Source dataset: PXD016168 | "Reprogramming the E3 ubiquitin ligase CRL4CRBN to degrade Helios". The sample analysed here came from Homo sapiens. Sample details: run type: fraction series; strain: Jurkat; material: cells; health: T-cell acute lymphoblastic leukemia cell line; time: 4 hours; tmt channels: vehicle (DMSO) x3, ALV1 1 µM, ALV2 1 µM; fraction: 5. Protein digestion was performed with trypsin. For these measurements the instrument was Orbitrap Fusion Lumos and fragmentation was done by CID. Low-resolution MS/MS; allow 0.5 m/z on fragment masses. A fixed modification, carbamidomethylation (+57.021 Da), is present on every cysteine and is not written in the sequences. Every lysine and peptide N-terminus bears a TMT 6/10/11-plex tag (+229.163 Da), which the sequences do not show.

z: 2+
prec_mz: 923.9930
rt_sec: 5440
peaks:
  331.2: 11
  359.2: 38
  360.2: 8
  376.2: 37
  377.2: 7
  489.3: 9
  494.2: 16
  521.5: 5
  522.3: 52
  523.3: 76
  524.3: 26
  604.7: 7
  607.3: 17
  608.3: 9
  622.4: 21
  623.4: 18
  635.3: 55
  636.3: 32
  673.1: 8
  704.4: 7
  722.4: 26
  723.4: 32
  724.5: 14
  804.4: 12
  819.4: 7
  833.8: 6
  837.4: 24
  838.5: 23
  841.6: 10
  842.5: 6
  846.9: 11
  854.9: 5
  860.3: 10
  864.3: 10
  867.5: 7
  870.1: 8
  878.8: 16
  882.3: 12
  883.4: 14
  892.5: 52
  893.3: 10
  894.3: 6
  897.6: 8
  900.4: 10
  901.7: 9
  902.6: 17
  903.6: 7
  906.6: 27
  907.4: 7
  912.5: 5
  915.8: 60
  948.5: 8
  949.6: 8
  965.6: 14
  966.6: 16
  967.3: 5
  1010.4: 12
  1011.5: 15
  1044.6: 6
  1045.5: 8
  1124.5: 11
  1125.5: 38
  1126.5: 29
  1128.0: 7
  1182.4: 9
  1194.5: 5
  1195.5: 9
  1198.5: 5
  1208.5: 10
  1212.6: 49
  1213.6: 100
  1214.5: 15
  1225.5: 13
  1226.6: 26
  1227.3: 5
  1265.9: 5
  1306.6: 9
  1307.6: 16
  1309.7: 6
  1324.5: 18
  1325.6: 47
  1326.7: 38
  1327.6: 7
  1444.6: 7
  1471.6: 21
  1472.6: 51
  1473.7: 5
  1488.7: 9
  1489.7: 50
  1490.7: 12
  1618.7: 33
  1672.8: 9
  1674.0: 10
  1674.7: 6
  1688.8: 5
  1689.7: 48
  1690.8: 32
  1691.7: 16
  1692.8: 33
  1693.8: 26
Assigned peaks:
y1: 376.2
y2: 523.3
y3: 622.4
y4: 723.4
y5: 837.4
y6: 965.6
y7: 1125.5
y8: 1212.6
y9: 1325.6
y10: 1488.7
b1: 359.2
b2: 522.3
b3: 635.3
b4: 722.4
b5: 882.3
b6: 1010.4
b7: 1124.5
b8: 1225.5
b9: 1324.5
b10: 1471.6
y5-H2O: 819.4
y6-NH3: 948.5
y8-H2O: 1194.5
b4-H2O: 704.4
b5-H2O: 864.3
b8-NH3: 1208.5
b9-H2O: 1306.6
a1: 331.2
a2: 494.2
a3: 607.3
b9-NH3 or y9-H2O: 1307.6
prec-NH3++: 915.8
b1 isotope: 360.2
y1 isotope: 377.2
y2 isotope: 524.3
y4 isotope: 724.5
y7 isotope: 1126.5
y9 isotope: 1326.7
Proposed peptide: EYISCQNTVFK (99%)
Mods: only the fixed ones
Elemental formula: C77[13C]8H133N17[15N]2O24S
Calculated monoisotopic mass: 1845.9701 Da
Mass error: +0.7 ppm
Matched intensity: 48%
Bonds covered: 10 of 10
Protein: CASP8-associated protein 2 (CASP8AP2, Q9UKL3)
Residues: 1583-1593
Taxon: Homo sapiens
Precursor neutral mass: 1845.971 Da